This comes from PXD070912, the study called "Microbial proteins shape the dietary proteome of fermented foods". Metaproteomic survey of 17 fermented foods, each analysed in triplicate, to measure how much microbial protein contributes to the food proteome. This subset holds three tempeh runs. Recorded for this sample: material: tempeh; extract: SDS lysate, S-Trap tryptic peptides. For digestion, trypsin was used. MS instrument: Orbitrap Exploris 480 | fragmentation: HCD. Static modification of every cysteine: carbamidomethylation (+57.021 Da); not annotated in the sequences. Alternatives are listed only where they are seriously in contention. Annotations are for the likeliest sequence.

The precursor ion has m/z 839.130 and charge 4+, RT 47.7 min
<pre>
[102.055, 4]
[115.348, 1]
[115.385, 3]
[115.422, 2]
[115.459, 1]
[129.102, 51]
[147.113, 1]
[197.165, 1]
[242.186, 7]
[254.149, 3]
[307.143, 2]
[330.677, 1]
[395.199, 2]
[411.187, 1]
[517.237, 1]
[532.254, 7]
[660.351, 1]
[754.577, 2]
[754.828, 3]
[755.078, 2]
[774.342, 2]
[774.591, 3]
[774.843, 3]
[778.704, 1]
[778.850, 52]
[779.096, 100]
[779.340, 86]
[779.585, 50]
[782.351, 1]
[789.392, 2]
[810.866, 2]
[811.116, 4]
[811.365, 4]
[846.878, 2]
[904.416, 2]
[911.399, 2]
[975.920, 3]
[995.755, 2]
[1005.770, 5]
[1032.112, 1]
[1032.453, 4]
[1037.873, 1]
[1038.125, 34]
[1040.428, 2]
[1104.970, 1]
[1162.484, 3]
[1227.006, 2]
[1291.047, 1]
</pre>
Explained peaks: 147.11 = y1; 307.14 = y2; 532.25 = y4; 660.35 = y5; 330.68 = y5++; 789.39 = y6; 395.20 = y6++; 904.42 = y7; 517.24 = y8++; 1005.77 = y24+++; 754.58 = y24++++; 1038.13 = y25+++; 810.87 = y26++++; 242.19 = b2; 129.10 = y1-H2O; 102.06 = imm E; 754.83 = y24++++ M+1; 755.08 = y24++++ M+2; 811.12 = y26++++ M+1; 811.37 = y26++++ M+2
Ranking:
1. IKPPTDEQQQRPQEEEEEEEDEKPQCK, high, 90%
Calculated mass: 3352.5001 Da | Share of listed intensity explained: 29% | Neutral mass: 3352.491 Da